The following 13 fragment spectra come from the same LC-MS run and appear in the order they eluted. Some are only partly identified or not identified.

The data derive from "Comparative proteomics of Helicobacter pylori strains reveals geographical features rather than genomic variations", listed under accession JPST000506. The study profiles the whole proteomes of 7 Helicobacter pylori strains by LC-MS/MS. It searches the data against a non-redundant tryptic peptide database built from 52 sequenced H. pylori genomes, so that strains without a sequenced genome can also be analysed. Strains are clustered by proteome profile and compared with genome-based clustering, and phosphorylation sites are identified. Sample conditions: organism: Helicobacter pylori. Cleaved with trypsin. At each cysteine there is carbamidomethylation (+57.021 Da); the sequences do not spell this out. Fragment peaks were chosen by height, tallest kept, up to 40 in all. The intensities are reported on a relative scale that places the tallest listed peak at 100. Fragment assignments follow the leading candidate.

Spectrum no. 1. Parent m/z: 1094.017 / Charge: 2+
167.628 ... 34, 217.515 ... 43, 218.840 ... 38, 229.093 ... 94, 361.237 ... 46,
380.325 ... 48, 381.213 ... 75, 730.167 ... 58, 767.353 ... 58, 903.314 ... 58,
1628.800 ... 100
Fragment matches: 381.213 (y3 +YAK); 1628.800 (y14); 229.093 (b3 +NGG)
Putative peptide: NGGVCAFIDAEHALDVHYAK
Conf.: 60%
Competing matches: something else (confidence 40%)

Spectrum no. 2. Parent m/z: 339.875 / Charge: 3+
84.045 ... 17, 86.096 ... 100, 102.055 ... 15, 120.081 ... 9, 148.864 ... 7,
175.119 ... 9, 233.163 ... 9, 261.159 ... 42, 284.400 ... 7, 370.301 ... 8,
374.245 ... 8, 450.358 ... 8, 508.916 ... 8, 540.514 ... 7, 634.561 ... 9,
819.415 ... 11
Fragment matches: 175.119 (y1 +R); 261.159 (b2 +IF); 374.245 (b3 +L); 233.163 (a2); 84.045 (immonium E-18); 86.096 (immonium L/I); 102.055 (immonium E); 120.081 (immonium F)
Putative peptide: IFLLENIR
Conf.: 85%
Competing matches: something else (confidence 15%)

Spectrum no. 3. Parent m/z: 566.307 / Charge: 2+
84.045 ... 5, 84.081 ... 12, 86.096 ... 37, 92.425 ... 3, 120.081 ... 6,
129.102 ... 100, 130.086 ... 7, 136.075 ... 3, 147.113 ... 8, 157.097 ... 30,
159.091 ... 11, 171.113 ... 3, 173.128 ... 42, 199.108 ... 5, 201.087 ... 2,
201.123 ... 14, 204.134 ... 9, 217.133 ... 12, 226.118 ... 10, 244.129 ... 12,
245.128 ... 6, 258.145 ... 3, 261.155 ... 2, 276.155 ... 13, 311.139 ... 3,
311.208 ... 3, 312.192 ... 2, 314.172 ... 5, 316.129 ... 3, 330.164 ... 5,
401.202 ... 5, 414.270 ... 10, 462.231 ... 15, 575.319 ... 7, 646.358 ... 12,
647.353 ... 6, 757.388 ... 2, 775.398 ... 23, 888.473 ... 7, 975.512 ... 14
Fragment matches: 147.113 (y1 +K); 276.155 (y2 +E); 462.231 (y3 +W); 575.319 (y4 +L); 646.358 (y5 +A); 775.398 (y6 +E); 888.473 (y7 +L); 975.512 (y8 +S); 157.097 (b2 +GV); 244.129 (b3 +S); 130.086 (y1-17); 258.145 (y2-18); 757.388 (y6-18); 226.118 (b3-18); 129.102 (a2); 173.128 (SL-28 internal); 201.087 (EA internal); 201.123 (SL internal); 314.172 (LEA internal); 316.129 (WE internal); 330.164 (SLE internal); 401.202 (SLEA internal); 84.045 (immonium E-18); 84.081 (immonium K-17); 86.096 (immonium L/I); 159.091 (immonium W)
Putative peptide: GVSLEALWEK
Conf.: 99%

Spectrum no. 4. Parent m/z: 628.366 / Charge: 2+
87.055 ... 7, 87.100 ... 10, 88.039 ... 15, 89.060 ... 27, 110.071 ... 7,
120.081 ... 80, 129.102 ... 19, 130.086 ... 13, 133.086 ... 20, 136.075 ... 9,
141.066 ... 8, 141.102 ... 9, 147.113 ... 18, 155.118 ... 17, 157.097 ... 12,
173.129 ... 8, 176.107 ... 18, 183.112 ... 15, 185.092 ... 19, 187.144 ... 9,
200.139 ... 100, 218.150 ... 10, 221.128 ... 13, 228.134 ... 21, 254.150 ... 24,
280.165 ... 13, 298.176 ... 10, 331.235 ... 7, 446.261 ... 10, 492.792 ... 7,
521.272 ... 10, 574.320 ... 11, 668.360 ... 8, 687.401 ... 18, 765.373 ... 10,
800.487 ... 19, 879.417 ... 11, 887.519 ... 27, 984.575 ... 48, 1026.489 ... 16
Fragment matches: 147.113 (y1 +K); 218.150 (y2 +A); 446.261 (y4 +EV); 574.320 (y5 +Q); 687.401 (y6 +L); 800.487 (y7 +L); 887.519 (y8 +S); 984.575 (y9 +P); 492.792 (y9^2); 129.102 (y1-18); 130.086 (y1-17); 200.139 (y2-18); 141.066 (b2-18); 254.150 (b3-18); 280.165 (SLP-18 internal); 298.176 (SLP internal); 668.360 (PSLLQE internal)
Putative peptide: ASLPSLLQEVAK
Conf.: 99%
Apparently also in the isolation window: NIFNGFDDALK [z=2] - 228.134 (b2); 331.235 (y3); 765.373 (y7); 879.417 (y8); 1026.489 (y9)

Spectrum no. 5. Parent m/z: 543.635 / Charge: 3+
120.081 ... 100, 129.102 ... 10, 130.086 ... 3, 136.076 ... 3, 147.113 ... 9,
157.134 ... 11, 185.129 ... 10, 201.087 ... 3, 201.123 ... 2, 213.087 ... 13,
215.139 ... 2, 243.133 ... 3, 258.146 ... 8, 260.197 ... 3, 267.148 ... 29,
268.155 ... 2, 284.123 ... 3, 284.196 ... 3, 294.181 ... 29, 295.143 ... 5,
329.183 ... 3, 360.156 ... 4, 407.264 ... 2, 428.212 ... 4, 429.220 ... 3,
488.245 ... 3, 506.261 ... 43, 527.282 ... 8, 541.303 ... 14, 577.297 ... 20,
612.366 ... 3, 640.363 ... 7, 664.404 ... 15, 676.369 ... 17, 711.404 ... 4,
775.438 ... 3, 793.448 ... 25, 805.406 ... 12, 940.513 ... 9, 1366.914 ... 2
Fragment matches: 147.113 (y1 +K); 294.181 (y2 +F); 506.261 (y4 +PD); 577.297 (y5 +A); 676.369 (y6 +V); 805.406 (y7 +E); 185.129 (b2 +IA); 541.303 (b6); 640.363 (b7 +V); 711.404 (b8 +A); 129.102 (y1-18); 130.086 (y1-17); 488.245 (y4-18); 157.134 (a2); 201.087 (AE internal); 213.087 (PD internal); 215.139 (LE-28 internal); 243.133 (LE internal); 284.123 (APD internal); 284.196 (VAL internal); 360.156 (PDF internal); 120.081 (immonium F)
Putative peptide: IAAEGVVALEVAPDFK
Conf.: 99%

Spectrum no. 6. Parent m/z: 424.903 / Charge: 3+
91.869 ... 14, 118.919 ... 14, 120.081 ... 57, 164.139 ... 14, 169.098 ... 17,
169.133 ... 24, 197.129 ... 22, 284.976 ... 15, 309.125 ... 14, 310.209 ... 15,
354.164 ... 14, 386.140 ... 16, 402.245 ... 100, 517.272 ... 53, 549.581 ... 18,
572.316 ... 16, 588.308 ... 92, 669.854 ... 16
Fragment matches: 402.245 (y4); 517.272 (y5 +D); 588.308 (y6 +A); 572.316 (b5); 169.133 (PV-28 internal); 197.129 (PV internal); 120.081 (immonium F)
Putative peptide: FDIPVIADGGIR
Conf.: 90%

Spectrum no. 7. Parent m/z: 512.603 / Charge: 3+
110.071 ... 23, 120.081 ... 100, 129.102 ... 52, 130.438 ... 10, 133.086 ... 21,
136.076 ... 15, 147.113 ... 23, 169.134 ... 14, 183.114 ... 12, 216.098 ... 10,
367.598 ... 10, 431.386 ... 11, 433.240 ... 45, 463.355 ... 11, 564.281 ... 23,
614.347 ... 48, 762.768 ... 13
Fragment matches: 147.113 (y1 +K); 433.240 (y4 +SQA); 564.281 (y5 +M); 614.347 (b6); 129.102 (y1-18)
Putative peptide: KGISDLMNLMSQAK
Conf.: 90%

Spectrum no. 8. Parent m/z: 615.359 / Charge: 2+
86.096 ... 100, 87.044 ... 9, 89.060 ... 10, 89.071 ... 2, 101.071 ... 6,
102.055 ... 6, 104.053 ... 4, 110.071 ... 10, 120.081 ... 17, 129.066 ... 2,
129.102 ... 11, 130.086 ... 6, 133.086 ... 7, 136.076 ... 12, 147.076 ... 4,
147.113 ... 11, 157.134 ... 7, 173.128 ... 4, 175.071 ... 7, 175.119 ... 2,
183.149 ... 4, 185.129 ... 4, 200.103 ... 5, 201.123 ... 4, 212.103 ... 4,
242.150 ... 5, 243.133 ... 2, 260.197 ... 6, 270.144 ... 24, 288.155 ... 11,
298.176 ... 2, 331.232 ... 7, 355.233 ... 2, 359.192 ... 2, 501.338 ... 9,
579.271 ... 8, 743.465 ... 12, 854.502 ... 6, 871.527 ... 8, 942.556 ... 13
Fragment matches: 147.113 (y1 +K); 260.197 (y2 +L); 331.232 (y3 +A); 501.338 (y5 +GL); 743.465 (y7 +EL); 871.527 (y8 +Q); 942.556 (y9 +A); 175.071 (b2 +SS); 288.155 (b3 +L); 359.192 (b4 +A); 129.102 (y1-18); 130.086 (y1-17); 854.502 (y8-17); 270.144 (b3-18); 147.076 (a2); 157.134 (LA-28 internal); 173.128 (SL-28 internal); 185.129 (LA internal); 200.103 (AQ internal); 201.123 (SL internal); 242.150 (GLA internal); 243.133 (EL internal); 355.233 (LGLA internal); 86.096 (immonium L/I); 101.071 (immonium Q); 102.055 (immonium E)
Putative peptide: SSLAQELGLALK
Conf.: 99%

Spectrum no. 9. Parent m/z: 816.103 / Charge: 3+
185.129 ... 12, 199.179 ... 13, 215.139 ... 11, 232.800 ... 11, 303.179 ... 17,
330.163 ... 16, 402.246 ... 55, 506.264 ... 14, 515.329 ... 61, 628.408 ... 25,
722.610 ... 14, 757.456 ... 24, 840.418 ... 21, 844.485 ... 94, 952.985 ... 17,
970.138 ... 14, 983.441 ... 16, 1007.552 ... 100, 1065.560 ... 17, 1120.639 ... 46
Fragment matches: 303.179 (y3 +AGR); 402.246 (y4 +V); 515.329 (y5 +I); 628.408 (y6 +I); 757.456 (y7 +E); 844.485 (y8 +S); 1007.552 (y9 +Y); 1120.639 (y10 +L); 215.139 (TI internal); 330.163 (SEI internal)
Putative peptide: GNTTISLHSSSQLLYSEIIVAGR
Conf.: 90%

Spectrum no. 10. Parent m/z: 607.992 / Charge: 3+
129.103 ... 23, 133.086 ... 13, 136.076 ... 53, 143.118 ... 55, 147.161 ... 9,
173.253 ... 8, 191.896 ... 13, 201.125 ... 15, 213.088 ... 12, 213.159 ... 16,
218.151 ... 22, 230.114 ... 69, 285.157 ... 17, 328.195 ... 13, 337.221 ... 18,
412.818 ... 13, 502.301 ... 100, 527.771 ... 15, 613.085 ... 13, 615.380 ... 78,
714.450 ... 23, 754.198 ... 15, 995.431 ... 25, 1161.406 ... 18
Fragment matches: 218.151 (y2 +AK); 502.301 (y6); 615.380 (y7 +L); 714.450 (y8 +V); 995.431 (b9); 129.103 (y1-18); 201.125 (y2-17); 213.159 (IV internal); 230.114 (TQ internal); 285.157 (LGGG internal)
Putative peptide: FSSTQSELDIVLGGGIAK
Conf.: 90%

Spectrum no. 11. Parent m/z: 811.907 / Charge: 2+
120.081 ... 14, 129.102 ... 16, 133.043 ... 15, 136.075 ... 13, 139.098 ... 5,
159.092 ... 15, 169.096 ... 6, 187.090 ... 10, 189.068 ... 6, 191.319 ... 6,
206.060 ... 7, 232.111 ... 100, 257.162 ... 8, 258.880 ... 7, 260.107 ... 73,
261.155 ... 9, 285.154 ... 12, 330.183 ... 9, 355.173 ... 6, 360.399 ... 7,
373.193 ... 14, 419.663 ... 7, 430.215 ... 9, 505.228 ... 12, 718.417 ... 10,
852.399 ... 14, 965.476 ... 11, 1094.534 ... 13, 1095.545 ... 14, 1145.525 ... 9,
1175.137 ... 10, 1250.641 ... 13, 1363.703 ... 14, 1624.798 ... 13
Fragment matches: 261.155 (y2 +NK); 505.228 (y4 +DE); 852.399 (y7 +SFL); 965.476 (y8 +L); 1094.534 (y9 +E); 1250.641 (y11 +GV); 1363.703 (y12 +L); 260.107 (b2 +CV); 373.193 (b3 +L); 430.215 (b4 +G); 129.102 (y1-18); 355.173 (b3-18); 133.043 (a1); 232.111 (a2); 120.081 (immonium F); 1095.545 (y9 M+1)
Putative peptide: CVLGVELSFLDENK
Conf.: 60%
Competing matches: CVLGVEISFLDENK (confidence 40%)
Leucine and isoleucine cannot be told apart here.

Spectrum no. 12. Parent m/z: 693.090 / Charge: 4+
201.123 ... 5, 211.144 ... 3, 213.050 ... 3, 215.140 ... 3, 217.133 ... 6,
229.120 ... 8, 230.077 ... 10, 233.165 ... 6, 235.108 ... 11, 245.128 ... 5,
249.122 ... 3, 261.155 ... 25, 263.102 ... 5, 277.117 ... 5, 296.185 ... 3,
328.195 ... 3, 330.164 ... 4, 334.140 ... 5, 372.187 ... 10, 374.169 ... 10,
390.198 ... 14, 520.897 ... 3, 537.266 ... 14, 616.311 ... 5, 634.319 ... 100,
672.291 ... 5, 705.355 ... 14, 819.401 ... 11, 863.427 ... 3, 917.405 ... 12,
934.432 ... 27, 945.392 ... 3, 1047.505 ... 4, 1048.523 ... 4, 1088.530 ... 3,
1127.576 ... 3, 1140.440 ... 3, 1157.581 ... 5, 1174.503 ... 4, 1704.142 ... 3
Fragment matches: 261.155 (y3 +GGK); 390.198 (y4 +E); 537.266 (y5 +F); 634.319 (y6 +P); 705.355 (y7 +A); 819.401 (y8 +N); 934.432 (y9 +D); 1047.505 (y10 +I); 328.195 (b3 +KAQ); 672.291 (b6 +NDD); 372.187 (y4-18); 616.311 (y6-18); 917.405 (y9-17); 201.123 (ID-28 internal); 215.140 (LT internal); 217.133 (PF-28 internal); 229.120 (ID internal); 230.077 (ND internal); 235.108 (DF-28 internal); 245.128 (PF internal); 249.122 (FE-28 internal); 263.102 (DF internal); 277.117 (FE internal); 330.164 (TID internal); 334.140 (FEG internal); 374.169 (PFE internal)
Putative peptide: KAQNDDKLTIDFEGFIDNAPFEGGK
Conf.: 90%

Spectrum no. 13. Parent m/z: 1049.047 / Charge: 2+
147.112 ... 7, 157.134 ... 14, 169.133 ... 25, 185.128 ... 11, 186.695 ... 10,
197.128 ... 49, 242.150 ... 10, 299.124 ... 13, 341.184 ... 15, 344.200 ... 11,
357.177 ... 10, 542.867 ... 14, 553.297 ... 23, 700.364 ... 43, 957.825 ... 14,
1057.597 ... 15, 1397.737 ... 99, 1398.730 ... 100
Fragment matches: 147.112 (y1 +K); 1057.597 (y10); 1397.737 (y13 +PQD); 185.128 (b2 +AL); 242.150 (b3 +G); 357.177 (b4 +D); 553.297 (b6 +PV); 700.364 (b7 +F); 157.134 (a2); 169.133 (PV-28 internal); 197.128 (PV internal); 1398.730 (y13 M+1)
Putative peptide: ALGDPVFPQDALDAALQIDK
Conf.: 90%